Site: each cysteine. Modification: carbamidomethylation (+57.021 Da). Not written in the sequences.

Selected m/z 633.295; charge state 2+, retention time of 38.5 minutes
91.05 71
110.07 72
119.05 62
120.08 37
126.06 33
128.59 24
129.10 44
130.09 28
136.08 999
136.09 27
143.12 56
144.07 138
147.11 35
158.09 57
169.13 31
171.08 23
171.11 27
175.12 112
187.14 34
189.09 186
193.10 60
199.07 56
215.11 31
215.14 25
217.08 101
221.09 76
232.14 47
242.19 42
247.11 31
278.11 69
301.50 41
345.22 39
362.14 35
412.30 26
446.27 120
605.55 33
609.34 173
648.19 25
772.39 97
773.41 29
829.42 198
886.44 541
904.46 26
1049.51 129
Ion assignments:
175.12	y1 +R
232.14	y2 +G
345.22	y3 +L
446.27	y4 +T
609.34	y5 +Y
772.39	y6 +Y
829.42	y7 +G
886.44	y8 +G
1049.51	y9 +Y
217.08	b2 +DT
158.09	y1-NH3
215.11	y2-NH3
199.07	b2-H2O
362.14	b3-H2O
189.09	a2
143.12	int LG-CO
171.11	int LG
187.14	int TL-CO
193.10	int YG-CO
215.14	int TL
221.09	int YG
278.11	int YGG
136.08	immonium Y
Putative peptide: DTYGGYYTLGR
Confidence in the match: 99%
Modified residues: none | Calculated monoisotopic mass: 1264.5724 Da | Explained intensity: 79% | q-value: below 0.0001 | Protein match: Geranylgeranyl reductase family protein (OGH68_21175, A0ABY6I9P1) | Organism: Streptomyces peucetius

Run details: The specimen is from Streptomyces peucetius subsp. caesius. Cleaved with trypsin. Data were collected with HCD fragmentation on Q Exactive HF.